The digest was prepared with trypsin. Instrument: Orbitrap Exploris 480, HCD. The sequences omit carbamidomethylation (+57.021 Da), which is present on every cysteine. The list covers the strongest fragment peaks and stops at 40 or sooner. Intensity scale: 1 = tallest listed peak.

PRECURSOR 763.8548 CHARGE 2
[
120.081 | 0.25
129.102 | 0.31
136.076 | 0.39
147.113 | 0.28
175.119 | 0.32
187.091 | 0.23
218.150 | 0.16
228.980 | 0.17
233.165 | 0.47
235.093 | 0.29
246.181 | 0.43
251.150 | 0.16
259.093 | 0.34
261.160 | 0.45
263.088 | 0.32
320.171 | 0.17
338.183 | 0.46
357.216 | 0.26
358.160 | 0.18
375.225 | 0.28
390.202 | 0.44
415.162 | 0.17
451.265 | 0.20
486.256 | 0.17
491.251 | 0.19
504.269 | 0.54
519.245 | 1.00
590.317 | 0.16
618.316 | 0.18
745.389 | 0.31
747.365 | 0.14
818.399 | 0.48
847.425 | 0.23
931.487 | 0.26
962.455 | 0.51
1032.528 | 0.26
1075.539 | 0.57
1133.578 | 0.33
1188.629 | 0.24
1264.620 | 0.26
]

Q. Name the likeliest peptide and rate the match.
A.
* MMMTTIANEELSR: high, 99%

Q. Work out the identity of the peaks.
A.
* 175.119 = y1
* 235.093 = a2
* 263.088 = b2
* 747.365 = y6
* 818.399 = y7
* 931.487 = y8
* 1032.528 = y9
* 1133.578 = y10
* 1264.620 = y11

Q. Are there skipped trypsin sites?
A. Zero missed sites.

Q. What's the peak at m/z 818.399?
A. m/z 818.399, ion y7, the last 7 residues (ANEELSR), charge 1+.